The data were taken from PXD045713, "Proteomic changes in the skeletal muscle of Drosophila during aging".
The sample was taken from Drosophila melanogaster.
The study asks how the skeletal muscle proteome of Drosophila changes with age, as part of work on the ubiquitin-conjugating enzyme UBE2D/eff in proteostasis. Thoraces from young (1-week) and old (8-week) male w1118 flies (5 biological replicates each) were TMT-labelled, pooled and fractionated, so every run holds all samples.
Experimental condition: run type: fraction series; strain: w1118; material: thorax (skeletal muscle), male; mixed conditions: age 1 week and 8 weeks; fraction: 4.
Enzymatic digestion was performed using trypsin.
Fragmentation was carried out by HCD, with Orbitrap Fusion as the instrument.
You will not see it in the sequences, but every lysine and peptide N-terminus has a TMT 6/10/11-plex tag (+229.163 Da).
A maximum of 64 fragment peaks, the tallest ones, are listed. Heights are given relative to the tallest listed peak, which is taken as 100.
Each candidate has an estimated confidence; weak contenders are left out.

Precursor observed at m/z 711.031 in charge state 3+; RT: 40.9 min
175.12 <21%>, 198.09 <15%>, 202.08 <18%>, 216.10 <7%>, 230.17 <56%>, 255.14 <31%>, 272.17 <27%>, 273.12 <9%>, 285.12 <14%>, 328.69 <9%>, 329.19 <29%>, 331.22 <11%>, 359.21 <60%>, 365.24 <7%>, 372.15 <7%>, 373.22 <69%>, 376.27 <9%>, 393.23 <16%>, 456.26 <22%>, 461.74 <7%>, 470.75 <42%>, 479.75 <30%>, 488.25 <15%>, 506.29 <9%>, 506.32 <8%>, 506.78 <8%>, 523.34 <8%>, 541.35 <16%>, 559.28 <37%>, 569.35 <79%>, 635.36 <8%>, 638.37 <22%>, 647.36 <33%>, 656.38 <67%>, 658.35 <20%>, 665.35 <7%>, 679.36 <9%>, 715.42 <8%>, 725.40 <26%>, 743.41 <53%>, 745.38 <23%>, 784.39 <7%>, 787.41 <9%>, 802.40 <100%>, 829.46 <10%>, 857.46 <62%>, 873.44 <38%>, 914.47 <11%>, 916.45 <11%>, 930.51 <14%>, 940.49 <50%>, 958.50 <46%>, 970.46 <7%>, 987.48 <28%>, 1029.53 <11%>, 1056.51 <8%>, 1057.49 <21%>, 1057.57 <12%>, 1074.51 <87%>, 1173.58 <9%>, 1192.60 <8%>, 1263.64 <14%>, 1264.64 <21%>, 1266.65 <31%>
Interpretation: EPLSSNTVSNAGSVADTPR [99%]
Modified residues: only the fixed ones
Protein match: PDZ and LIM domain protein Zasp (Zasp52, A1ZA47)
Residues: 1114-1132
Species: Drosophila melanogaster
Measured neutral mass: 2130.071 Da
Fragment matches:
175.12 → y1
198.09 → internal-NT-H2O
202.08 → internal-SN
216.10 → internal-NT
230.17 → whole tag
255.14 → y2-NH3
272.17 → y2
273.12 → internal-SNA
331.22 → a1
359.21 → b1
373.22 → y3
456.26 → b2
488.25 → y4
541.35 → a3
559.28 → y5
569.35 → b3
638.37 → b4-H2O
656.38 → b4
658.35 → y6
715.42 → a5
725.40 → b5-H2O
743.41 → b5
745.38 → y7
784.39 → y8-H2O
802.40 → y8
829.46 → a6
857.46 → b6
873.44 → y9
930.51 → a7
940.49 → b7-H2O
958.50 → b7
970.46 → y10-NH3
987.48 → y10
1056.51 → y11-H2O
1057.49 → y11-NH3
1057.57 → b8
1074.51 → y11
1173.58 → y12